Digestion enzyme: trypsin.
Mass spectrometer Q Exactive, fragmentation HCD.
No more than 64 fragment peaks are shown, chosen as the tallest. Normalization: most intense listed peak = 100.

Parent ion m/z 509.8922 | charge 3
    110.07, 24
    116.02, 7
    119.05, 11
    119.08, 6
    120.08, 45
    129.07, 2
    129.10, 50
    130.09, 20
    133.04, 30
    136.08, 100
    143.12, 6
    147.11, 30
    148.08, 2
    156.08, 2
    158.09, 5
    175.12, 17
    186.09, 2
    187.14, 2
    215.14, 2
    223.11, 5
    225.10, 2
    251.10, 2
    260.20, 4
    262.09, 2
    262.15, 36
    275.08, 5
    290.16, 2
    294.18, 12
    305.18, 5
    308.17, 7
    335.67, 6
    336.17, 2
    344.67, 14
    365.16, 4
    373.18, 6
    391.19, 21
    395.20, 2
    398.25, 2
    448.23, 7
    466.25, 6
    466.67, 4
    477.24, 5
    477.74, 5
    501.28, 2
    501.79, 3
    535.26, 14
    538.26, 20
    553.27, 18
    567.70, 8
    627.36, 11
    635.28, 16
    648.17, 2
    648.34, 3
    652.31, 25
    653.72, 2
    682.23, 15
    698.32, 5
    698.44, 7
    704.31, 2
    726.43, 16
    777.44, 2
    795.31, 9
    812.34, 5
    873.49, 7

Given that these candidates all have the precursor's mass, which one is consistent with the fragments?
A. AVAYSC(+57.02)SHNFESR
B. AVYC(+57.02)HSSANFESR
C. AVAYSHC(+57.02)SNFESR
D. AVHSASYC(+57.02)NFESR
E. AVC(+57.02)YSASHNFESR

Choice D (AVHSASYC(+57.02)NFESR).

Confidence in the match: 0.99
Peak assignments:
- 110.07: H immonium
- 120.08: F immonium
- 133.04: C(cam) immonium
- 136.08: Y immonium
- 143.12: a2
- 158.09: y1-NH3
- 175.12: y1
- 223.11: internal-SY-CO
- 225.10: internal-HS
- 251.10: internal-SY
- 262.15: y2
- 275.08: internal-C(+57.02)N
- 290.16: b3-H2O
- 308.17: b3
- 373.18: y3-H2O
- 391.19: y3
- 395.20: b4
- 448.23: b5-H2O
- 466.25: b5
- 535.26: b6-H2O
- 538.26: y4
- 553.27: b6
- 635.28: y5-NH3
- 652.31: y5
- 698.32: b7-H2O
- 795.31: y6-NH3
- 812.34: y6